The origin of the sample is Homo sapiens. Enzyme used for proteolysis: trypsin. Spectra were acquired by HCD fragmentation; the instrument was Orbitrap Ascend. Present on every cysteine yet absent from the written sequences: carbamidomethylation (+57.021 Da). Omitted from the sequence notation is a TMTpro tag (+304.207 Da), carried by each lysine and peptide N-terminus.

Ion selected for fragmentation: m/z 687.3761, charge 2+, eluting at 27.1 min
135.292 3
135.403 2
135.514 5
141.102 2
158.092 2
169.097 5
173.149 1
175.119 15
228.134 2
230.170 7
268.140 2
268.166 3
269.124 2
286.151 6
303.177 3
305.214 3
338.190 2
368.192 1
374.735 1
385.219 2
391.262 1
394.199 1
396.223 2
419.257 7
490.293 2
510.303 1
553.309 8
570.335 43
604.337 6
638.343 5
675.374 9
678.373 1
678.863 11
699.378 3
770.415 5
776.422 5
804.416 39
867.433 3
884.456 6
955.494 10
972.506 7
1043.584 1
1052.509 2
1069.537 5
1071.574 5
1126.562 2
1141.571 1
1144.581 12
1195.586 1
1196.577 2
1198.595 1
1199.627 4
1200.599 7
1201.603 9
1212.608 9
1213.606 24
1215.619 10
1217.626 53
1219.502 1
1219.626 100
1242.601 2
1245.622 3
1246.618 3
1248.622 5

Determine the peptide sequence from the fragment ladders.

In neutral form, the 2+ precursor at m/z 687.3761 has a mass of 1372.738 Da.

Reading from the C-terminal end, the y series starts at water plus a proton (19.018):
y1 175.119: +156.101 = R
y2 303.177: +128.058 = Q
y ion 570.335: +267.158 = a gap, not read here
y ion 699.378: +129.043 = E
y ion 770.415: +71.037 = A
y ion 884.456: +114.041 = N
y ion 955.494: +71.038 = A
Gap from the last y ion to MH+: 418.25 = N with the terminal +304.21

Take a proton (1.007) as the start and read the b series from the N-terminus:
b1 419.257: +418.250 = N with the terminal +304.21
b2 490.293: +71.036 = A
b3 604.337: +114.044 = N
b4 675.374: +71.037 = A
b5 804.416: +129.042 = E
b7 972.506: +168.090 = a gap, perhaps A + P
b8 1071.574: +99.068 = V
b9 1199.627: +128.053 = Q
Gap from the last b ion to MH+ - H2O: 156.11 = R

That gives NANAE{168.090}VQR; these steps do not settle the rest.

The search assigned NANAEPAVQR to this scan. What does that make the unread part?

168.090: PA, 168.090 by calculation
Its calculated mass is 1372.738 Da, and the precursor gives 1372.738.

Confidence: 0.99
Peaks accounted for:
| m/z | ion |
|---|---|
| 158.092 | y1-NH3 |
| 175.119 | y1 |
| 268.166 | PAV internal |
| 286.151 | y2-NH3 |
| 303.177 | y2 |
| 305.214 | whole tag |
| 385.219 | y3-NH3 |
| 391.262 | a1 |
| 396.223 | PAVQ internal |
| 419.257 | b1 |
| 490.293 | b2 |
| 553.309 | y5-NH3 |
| 570.335 | y5 |
| 604.337 | b3 |
| 675.374 | b4 |
| 678.373 | precursor-H2O^2+ |
| 678.863 | precursor-NH3^2+ |
| 699.378 | y6 |
| 770.415 | y7 |
| 776.422 | a5 |
| 804.416 | b5 |
| 867.433 | y8-NH3 |
| 884.456 | y8 |
| 955.494 | y9 |
| 972.506 | b7 |
| 1043.584 | a8 |
| 1071.574 | b8 |
| 1199.627 | b9 |